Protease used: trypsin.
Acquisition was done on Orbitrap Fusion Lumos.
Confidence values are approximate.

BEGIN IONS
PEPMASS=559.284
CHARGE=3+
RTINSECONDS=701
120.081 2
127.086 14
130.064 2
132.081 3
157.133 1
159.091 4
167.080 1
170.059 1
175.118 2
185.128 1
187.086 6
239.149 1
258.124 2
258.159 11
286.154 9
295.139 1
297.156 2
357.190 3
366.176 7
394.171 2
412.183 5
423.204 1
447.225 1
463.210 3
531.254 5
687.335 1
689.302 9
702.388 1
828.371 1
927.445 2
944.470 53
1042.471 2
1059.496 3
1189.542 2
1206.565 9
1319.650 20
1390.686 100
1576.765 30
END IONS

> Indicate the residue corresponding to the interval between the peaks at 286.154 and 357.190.
The gap is 71.036, which matches alanine (A), residue mass 71.037.

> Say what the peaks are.
y11 (1390.686), y7 (944.470), y12 (1576.765), y10 (1319.650), a2 (258.159), y9 (1206.565), b2 (286.154), y5 (689.302), imm. W (159.091), y3 (463.210), y8 (1059.496), b3 (357.190), imm. F (120.081), y1 (175.118), y9-NH3 (1189.542), y8-NH3 (1042.471), int WA (258.124), y7-NH3 (927.445), y6-NH3 (828.371), int AL-CO (157.133), b11²⁺ (687.335), int AL (185.128), y6²⁺ (423.204), int ALFD (447.225)

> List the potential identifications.
* VWALFDVRPEC(cam)QR (99%)